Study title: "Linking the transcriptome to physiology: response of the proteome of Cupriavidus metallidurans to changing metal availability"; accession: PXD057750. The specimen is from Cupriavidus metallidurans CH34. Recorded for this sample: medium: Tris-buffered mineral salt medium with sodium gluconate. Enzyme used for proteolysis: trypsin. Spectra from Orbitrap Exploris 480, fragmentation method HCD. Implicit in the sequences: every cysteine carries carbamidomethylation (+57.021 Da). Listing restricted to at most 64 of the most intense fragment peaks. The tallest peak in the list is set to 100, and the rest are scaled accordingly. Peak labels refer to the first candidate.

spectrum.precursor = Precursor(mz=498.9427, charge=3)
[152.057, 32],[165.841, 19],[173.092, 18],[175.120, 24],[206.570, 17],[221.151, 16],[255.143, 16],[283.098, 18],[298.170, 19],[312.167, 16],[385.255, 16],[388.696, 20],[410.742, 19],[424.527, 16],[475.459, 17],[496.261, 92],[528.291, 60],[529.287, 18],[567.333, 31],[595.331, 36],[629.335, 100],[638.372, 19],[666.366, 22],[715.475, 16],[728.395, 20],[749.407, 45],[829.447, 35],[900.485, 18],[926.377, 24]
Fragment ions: y_1 +R at 175.120, y_6 at 528.291, y_7 +T at 629.335, y_8 +V at 728.395, y_9 +T at 829.447, y_10 +A at 900.485, b_5 at 496.261, b_6 +V at 595.331, b_6^2 at 298.170, b_7 +A at 666.366, y_2-17 at 255.143, y_3-17 at 312.167, b_8-18 at 749.407, a_6 at 567.333, a_7 at 638.372, AT internal at 173.092
Top hit: RAPGNVATVTGAAGPR (confidence 0.90)
Modified residues: none; Formula: C62H107N23O20; Calculated mass: 1493.8063 Da; Matched intensity: 70%; Backbone bonds with an ion: 7 of 15; Source protein: Anhydro-N-acetylmuramic acid kinase (anmK, Q1LRC5); Location: 357-372; Species: Cupriavidus metallidurans; Order taken from the database: R1-N5, G11-P15